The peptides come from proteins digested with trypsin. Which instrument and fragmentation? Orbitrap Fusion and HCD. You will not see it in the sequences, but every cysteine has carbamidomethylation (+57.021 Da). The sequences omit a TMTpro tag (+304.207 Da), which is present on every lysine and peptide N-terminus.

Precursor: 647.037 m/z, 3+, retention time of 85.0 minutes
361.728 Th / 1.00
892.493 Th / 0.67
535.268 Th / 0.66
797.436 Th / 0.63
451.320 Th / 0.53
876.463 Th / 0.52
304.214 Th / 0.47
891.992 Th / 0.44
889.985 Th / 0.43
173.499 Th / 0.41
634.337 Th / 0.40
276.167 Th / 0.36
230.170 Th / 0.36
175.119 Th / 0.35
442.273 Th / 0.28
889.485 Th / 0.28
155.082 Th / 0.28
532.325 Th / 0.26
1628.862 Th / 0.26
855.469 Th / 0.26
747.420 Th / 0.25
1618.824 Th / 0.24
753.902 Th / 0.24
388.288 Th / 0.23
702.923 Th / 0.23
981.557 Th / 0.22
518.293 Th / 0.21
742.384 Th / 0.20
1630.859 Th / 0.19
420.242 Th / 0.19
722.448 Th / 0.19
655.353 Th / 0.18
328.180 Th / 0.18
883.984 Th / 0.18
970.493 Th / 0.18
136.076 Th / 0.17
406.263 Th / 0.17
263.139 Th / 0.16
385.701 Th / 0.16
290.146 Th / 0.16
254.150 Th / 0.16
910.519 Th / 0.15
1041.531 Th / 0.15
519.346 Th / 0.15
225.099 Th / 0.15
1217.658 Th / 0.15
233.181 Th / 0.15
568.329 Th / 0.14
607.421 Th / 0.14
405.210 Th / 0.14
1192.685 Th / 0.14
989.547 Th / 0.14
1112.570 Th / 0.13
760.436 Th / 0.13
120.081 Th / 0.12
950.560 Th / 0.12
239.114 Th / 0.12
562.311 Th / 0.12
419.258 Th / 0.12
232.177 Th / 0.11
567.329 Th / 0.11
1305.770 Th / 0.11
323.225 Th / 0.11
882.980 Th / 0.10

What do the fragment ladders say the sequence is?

Given a precursor m/z of 647.037 and a charge of 3+, the neutral mass equals 1938.089 Da.

y series read C-terminus first; origin at water plus a proton (19.018):
y1 451.320: +432.302 = K(+304.21)
y2 607.421: +156.101 = R
y3 722.448: +115.027 = D
y5 950.560: +228.112 = maybe D + L/I, or E + V, or M + P; order not shown
y7 1192.685: +242.125 = maybe E + L/I; order not shown
y8 1305.770: +113.085 = L/I
Mass difference, last y ion to MH+: 633.33 = an unassigned stretch

b ions read from the N-terminal end; the starting point is a proton (1.007):
b1 420.242: +419.235 = D with the terminal +304.21
b2 535.268: +115.026 = D
b3 634.337: +99.069 = V
b4 747.420: +113.083 = L/I
b5 876.463: +129.043 = E
b6 989.547: +113.084 = L/I
b8 1217.658: +228.111 = maybe D + L/I, or E + V, or M + P; order not shown
Remainder from the last b ion to MH+ minus water: 703.43 = an unassigned stretch

The steps fix DDVLEL[228.111 Da]DRK, where a mass stands for residues that they leave open. Read L as L or I.

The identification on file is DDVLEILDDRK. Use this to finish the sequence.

228.111 = LD (calculated 228.111)
Its calculated mass is 1938.092 Da, and the precursor gives 1938.089.

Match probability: 0.99
Fragment assignments:
| m/z | ion |
|---|---|
| 361.728 | y3++ |
| 535.268 | b2+ |
| 451.320 | y1+ |
| 876.463 | b5+ |
| 304.214 | y2++ |
| 634.337 | b3+ |
| 532.325 | y6++ |
| 747.420 | b4+ |
| 702.923 | y9++ |
| 420.242 | b1+ |
| 722.448 | y3+ |
| 1217.658 | b8+ |
| 607.421 | y2+ |
| 1192.685 | y7+ |
| 989.547 | b6+ |
| 760.436 | y10++ |
| 950.560 | y5+ |
| 1305.770 | y8+ |